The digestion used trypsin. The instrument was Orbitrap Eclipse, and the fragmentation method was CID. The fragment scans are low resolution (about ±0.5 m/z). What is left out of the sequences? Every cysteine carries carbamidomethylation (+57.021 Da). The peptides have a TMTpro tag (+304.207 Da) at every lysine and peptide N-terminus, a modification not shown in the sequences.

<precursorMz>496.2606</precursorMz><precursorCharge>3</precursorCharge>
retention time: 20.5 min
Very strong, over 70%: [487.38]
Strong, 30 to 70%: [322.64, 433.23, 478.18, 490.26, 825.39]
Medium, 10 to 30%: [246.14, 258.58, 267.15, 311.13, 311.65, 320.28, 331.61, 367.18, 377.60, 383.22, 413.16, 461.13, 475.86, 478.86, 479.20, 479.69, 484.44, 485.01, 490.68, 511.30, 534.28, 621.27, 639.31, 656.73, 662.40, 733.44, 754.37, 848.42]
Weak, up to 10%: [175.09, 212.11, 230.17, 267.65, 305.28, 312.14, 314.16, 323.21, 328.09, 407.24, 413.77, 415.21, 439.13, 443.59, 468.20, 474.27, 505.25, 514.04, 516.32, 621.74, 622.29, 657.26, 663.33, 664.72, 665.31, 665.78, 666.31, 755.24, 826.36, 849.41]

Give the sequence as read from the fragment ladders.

At charge 3+, a precursor m/z of 496.2606 gives a neutral mass of 1485.760 Da.

y-ion ladder, read starting at the C-terminus, from H2O plus a proton (19.018):
y1 175.09: +156.07 = R
y2 246.14: +71.05 = A
y3 383.22: +137.08 = H
y4 511.30: +128.08 = Q
y5 639.31: +128.01 = Q
y6 754.37: +115.06 = D
y7 825.39: +71.02 = A
Whole peptide (MH+) minus the last y ion: 661.38 = a stretch of undetermined residues

The b series goes from the N-terminus, and its starting value is a proton (1.007):
b1 433.23: +432.22 = Q with the terminal +304.21
b2 534.28: +101.05 = T
b3 662.40: +128.12 = Q
b4 733.44: +71.04 = A
b5 848.42: +114.98 = D

The peptide in the match is QTQADQQHAR, at 1485.761 Da by calculation.

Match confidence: 0.99
Peaks accounted for:
175.09	y1
246.14	y2
320.28	y5++
377.60	y6++
383.22	y3
413.16	y7++
433.23	b1
468.20	y8-H2O++
490.26	precursor-H2O+++
511.30	y4
516.32	b2-H2O
534.28	b2
621.27	b8++
639.31	y5
656.73	b9++
662.40	b3
663.33	b3 iso1
733.44	b4
754.37	y6
755.24	y6 iso1
825.39	y7
826.36	y7 iso1
848.42	b5
849.41	b5 iso1